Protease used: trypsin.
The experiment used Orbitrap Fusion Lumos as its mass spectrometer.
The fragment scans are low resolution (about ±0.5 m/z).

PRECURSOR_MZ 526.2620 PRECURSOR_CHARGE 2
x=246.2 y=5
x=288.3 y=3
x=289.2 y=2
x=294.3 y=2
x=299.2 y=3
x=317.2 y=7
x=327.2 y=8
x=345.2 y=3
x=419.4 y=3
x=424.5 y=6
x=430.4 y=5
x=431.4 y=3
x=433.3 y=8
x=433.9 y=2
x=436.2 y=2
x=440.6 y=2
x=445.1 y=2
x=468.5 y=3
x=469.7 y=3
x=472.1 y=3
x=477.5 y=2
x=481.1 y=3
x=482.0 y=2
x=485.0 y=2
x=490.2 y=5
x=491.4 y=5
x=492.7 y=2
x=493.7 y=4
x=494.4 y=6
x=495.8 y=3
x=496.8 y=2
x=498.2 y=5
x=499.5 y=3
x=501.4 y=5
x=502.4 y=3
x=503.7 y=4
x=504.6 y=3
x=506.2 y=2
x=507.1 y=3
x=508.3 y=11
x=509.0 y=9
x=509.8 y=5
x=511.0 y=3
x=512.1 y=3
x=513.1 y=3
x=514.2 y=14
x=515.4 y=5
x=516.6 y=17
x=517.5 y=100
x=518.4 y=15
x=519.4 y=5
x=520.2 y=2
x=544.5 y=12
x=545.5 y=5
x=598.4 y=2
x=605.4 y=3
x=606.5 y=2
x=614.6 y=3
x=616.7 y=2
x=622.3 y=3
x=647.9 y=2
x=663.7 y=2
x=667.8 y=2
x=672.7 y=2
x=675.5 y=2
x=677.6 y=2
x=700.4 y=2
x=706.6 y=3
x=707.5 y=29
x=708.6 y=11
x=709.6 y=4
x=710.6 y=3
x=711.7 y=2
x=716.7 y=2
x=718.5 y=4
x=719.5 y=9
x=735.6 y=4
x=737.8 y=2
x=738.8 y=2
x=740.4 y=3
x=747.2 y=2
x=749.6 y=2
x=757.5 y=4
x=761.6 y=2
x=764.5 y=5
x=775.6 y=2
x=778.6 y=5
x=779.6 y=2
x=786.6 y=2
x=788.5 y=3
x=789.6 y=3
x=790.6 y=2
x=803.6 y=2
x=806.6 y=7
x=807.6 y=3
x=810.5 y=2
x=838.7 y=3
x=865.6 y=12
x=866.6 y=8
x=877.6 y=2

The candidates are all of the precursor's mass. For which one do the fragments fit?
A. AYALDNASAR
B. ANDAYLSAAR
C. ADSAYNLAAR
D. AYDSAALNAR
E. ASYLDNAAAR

ADSAYNLAAR, labeled C. A count of matched b and y ions gives 8 for A, 9 for B, 14 for C, 5 for D and 6 for E.

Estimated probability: 99%
Marked peaks:
ion	m/z
prec-H2O 2+	517.5
y6	707.5
y5	544.5
y8	865.6
b5	508.3
y6 isotope	708.6
y8 isotope	866.6
y5 isotope	545.5
y4	430.4
b8-H2O	788.5
b6	622.3
b4	345.2
b9	877.6